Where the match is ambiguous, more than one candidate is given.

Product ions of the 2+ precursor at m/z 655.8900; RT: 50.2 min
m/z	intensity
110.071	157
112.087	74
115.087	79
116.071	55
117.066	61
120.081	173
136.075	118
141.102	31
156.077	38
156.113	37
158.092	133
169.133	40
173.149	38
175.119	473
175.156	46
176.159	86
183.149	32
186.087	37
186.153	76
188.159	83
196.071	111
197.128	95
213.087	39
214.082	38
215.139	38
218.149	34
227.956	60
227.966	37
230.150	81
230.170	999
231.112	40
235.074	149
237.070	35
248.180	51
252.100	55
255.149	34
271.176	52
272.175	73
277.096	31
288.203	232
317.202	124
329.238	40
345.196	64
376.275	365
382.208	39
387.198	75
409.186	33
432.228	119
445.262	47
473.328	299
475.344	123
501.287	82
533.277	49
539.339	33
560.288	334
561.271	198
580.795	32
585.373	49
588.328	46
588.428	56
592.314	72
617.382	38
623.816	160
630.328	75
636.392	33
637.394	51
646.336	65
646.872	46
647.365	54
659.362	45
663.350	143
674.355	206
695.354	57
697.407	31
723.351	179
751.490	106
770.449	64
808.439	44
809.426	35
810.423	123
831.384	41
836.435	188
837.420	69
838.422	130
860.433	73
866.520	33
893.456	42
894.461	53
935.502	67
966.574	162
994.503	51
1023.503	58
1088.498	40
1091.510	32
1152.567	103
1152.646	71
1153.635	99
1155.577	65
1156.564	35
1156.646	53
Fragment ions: y1 = 376.275 | y2 = 475.344 | y3 = 588.428 | y4 = 751.490 | y5 = 866.520 | b1 = 317.202 | b2 = 445.262 | b3 = 560.288 | b4 = 723.351 | b5 = 836.435 | b6 = 935.502 | a4 = 695.354 | a5 = 808.439 | imm. Y = 136.075 | tag ion = 230.170
Proposed peptide: (+229.16)-SQDYIVK(+229.16) - 99%
Modified residues: a TMT 6/10/11-plex tag on the N-terminus and a TMT 6/10/11-plex tag on K7
Elemental formula: C54[13C]8H101N11[15N]2O17
Theoretical neutral mass: 1309.7647 Da
Matched intensity: 30%
Bonds covered: 6 of 6
Protein: GTP-binding protein Rheb homolog (Rheb, Q9VND8)
Location: 50-56
Precursor neutral mass: 1309.765 Da

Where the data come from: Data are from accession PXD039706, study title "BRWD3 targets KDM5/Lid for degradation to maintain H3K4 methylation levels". The sample material stems from Drosophila melanogaster. Recorded for this sample: material: embryos; time: 18-24 h after egg laying; extract: anti-HA immunoprecipitation; mixed conditions: BRWD3-HA IP and Oregon-R control IP, 3 replicates each. The digesting enzyme was trypsin. The mass spectrometer used was Orbitrap Fusion, with HCD as the fragmentation method.